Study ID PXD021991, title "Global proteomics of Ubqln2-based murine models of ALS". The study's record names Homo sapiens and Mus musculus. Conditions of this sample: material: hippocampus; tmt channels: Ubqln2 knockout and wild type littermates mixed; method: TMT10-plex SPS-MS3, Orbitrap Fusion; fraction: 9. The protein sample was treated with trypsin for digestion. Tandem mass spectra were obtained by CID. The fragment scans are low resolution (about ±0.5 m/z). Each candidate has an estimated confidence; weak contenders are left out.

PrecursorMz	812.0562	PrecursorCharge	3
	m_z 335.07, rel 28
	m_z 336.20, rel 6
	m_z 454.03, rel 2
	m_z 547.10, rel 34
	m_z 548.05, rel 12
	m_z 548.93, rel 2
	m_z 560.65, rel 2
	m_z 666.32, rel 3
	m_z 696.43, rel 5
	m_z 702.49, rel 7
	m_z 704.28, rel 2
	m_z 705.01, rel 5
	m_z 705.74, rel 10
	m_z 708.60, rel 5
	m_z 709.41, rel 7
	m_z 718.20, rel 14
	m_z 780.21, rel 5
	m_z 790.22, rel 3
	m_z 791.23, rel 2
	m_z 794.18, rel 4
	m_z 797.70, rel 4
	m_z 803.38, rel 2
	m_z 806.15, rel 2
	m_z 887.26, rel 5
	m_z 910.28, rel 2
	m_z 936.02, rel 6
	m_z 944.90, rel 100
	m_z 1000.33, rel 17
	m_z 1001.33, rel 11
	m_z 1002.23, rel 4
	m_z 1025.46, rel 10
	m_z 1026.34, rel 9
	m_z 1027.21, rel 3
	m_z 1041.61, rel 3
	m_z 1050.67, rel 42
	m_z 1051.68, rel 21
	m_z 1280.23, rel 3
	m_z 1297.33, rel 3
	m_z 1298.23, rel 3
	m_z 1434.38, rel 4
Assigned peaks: y2 (335.07), y4 (547.10), y6 (790.22), y8 (1000.33), y12^2+ (705.74), b6 (910.28), b7 (1025.46), b11^2+ (718.20), b15^2+ (944.90), b17^2+ (1050.67), b17-18^2+ (1041.61), precursor-18^3+ (806.15), y4 M+1 (548.05), y8 M+1 (1001.33)
Sequences that fit: {"(+229.16)-TTTTYLDNGTHPIQDPDC(+57.02)R": 0.99}
Modified residues: a TMT 6/10/11-plex tag on the N-terminus and carbamidomethylation on C18
Chemical formula: C99[13C]4H161N28[15N]O37S
Theoretical neutral mass: 2433.1433 Da
Mass error: +1.4 ppm
Matched intensity: 70%
Cleavages seen: 6 of 18
Protein match: Voltage-dependent calcium channel beta subunit-associated regulatory protein (Cbarp, Q66L44)
Residues the ladder does not order: T1-L6, N8-H11, P12-I13, Q14-D15, P16-D17, C18-R19